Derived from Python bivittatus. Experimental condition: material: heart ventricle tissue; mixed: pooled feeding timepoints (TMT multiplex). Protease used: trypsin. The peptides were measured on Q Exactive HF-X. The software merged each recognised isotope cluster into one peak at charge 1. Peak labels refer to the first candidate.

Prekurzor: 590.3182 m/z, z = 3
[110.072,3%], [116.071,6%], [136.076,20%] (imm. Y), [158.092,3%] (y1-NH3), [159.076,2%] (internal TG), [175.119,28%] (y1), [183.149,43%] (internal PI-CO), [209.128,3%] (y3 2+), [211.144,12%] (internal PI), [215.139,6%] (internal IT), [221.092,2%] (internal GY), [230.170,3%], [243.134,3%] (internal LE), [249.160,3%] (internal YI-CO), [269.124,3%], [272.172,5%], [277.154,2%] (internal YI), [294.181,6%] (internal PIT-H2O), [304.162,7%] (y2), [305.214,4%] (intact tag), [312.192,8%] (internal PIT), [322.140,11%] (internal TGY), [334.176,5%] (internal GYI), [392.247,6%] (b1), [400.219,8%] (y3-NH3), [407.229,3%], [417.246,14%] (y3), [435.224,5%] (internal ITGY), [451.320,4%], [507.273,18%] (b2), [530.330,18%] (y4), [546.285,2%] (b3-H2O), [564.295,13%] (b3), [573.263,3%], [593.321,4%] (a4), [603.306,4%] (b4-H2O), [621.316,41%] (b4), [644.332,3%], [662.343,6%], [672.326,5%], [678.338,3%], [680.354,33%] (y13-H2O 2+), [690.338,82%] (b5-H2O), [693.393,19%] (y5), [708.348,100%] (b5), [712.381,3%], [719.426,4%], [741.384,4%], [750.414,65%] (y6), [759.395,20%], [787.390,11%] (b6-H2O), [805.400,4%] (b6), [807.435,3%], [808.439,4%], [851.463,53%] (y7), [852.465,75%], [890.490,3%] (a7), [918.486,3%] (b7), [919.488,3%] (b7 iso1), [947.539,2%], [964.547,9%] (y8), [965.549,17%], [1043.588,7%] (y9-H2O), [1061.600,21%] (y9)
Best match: [TMTpro]-SDGGSPITGYILER (possible) / [TMTpro]-SDGGSPITGYLIER (possible)
The I/L forms fit the peaks equally well.
Observed mass: 1767.933 Da